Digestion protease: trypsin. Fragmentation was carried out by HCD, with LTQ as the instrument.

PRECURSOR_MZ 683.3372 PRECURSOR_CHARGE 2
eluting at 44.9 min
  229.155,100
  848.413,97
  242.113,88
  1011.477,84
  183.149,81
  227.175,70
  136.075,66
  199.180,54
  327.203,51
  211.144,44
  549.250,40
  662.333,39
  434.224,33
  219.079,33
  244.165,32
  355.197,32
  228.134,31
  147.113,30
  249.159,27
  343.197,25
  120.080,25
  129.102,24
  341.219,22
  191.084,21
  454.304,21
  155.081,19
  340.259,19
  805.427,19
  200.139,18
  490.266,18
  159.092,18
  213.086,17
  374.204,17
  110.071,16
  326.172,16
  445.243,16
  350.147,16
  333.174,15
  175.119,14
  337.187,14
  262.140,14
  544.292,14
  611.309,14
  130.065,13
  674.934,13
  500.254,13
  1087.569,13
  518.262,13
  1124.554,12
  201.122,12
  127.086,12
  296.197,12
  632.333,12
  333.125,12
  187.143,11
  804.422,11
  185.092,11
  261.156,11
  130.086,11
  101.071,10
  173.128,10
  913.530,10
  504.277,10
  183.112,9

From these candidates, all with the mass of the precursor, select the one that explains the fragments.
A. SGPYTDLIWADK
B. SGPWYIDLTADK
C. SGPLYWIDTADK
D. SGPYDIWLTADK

C fits best. Matched ions (b and y): 7 for A, 8 for B, 13 for C and 7 for D.

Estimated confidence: almost certain, 99%
Fragment assignments: 848.413 = y7, 242.113 = b3, 1011.477 = y8, 136.075 = Y immonium, 327.203 = a4, 549.250 = y5, 662.333 = y6, 434.224 = y4, 355.197 = b4, 147.113 = y1, 129.102 = y1-H2O, 490.266 = a5, 159.092 = W immonium, 374.204 = int PLY, 333.174 = y3, 337.187 = b4-H2O, 262.140 = y2, 611.309 = y10^2, 500.254 = b5-H2O, 518.262 = b5, 1124.554 = y9, 130.086 = y1-NH3